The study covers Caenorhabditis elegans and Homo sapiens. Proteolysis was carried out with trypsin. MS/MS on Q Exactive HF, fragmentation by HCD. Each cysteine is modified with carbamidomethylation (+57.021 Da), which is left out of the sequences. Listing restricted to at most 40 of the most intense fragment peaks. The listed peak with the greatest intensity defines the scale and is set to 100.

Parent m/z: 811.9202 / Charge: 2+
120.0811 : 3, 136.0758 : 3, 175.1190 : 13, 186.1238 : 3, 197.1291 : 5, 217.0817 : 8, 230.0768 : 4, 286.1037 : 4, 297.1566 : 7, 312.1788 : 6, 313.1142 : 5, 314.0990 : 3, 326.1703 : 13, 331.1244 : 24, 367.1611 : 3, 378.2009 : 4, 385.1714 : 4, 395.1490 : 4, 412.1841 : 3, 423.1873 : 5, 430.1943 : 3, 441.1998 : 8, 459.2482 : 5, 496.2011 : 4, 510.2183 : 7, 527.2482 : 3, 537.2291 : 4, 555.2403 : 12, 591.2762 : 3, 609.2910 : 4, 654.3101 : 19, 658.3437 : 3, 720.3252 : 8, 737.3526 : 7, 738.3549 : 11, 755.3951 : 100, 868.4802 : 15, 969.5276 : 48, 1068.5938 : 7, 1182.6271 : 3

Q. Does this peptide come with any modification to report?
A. Yes, list cyclisation to pyroglutamate on the N-terminus.

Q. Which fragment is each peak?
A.
* 175.1190 = y1 +R
* 312.1788 = y2 +H
* 459.2482 = y3 +F
* 658.3437 = y5 +AQ
* 755.3951 = y6 +P
* 868.4802 = y7 +I
* 969.5276 = y8 +T
* 1068.5938 = y9 +V
* 1182.6271 = y10 +N
* 326.1703 = b3 +(pyro)-QIT
* 441.1998 = b4 +D
* 555.2403 = b5 +N
* 654.3101 = b6 +V
* 423.1873 = b4-H2O
* 537.2291 = b5-H2O
* 737.3526 = b7-H2O
* 197.1291 = a2
* 527.2482 = a5
* 217.0817 = internal TD
* 230.0768 = internal DN
* 297.1566 = internal PAQ
* 313.1142 = internal TDN-H2O
* 331.1244 = internal TDN
* 430.1943 = internal TDNV
* 120.0811 = Imm-F

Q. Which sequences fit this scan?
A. (pyro)-QITDNVTIPAQFHR - confident

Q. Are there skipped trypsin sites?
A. There are none.

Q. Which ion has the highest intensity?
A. m/z 755.3951: y6, the last 6 residues (PAQFHR), charge 1+.

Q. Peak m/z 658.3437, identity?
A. m/z 658.3437: y5, the last 5 residues (AQFHR), charge 1+.